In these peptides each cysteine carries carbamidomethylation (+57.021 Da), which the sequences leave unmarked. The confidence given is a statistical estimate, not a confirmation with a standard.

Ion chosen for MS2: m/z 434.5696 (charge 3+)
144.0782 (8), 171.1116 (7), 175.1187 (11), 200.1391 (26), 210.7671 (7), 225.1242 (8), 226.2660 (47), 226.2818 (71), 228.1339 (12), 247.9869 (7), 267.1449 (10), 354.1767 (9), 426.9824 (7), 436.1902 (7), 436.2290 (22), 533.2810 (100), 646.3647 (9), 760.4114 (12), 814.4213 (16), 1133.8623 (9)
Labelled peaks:
- 175.1187: y_1
- 436.2290: y_3
- 533.2810: y_4
- 267.1449: y_4++
- 646.3647: y_5
- 760.4114: y_6
- 228.1339: b_2
- 814.4213: y_7-NH3
- 354.1767: b_4-H2O
- 200.1391: a_2
- 171.1116: int(LG)
ID: NLGSVANLPNFR (0.99)
Monoisotopic mass: 1300.6888 Da
Precursor error: -1.4 ppm
Share of listed intensity explained: 58%
Backbone bonds with an ion: 6 of 11
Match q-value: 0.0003
Source protein: NAD(P)-binding domain-containing protein (CHLRE_02g083800v5, A0A2K3E0N9)
Protein positions: 60-71
Protein's organism: Chlamydomonas reinhardtii
Measured neutral mass: 1300.687 Da

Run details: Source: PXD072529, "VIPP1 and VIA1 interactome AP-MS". The study's record names Synechocystis sp. PCC 6803 and Chlamydomonas reinhardtii. The study identifies interaction partners of the chloroplast protein VIA1 and the thylakoid remodelling factor VIPP1, using FLAG and anti-VIPP1 co-immunoprecipitation with mass spectrometry in Chlamydomonas reinhardtii under standard and high light, in wild type and via1 backgrounds, with bead-only or untagged controls. A FLAG IP of a tagged VIA1 ortholog in Synechocystis sp. PCC 6803 tests conservation. Conditions of this sample: extract: co-immunoprecipitation eluate, in-gel trypsin digest. The peptides result from digestion with trypsin. Note that fragmentation was by HCD.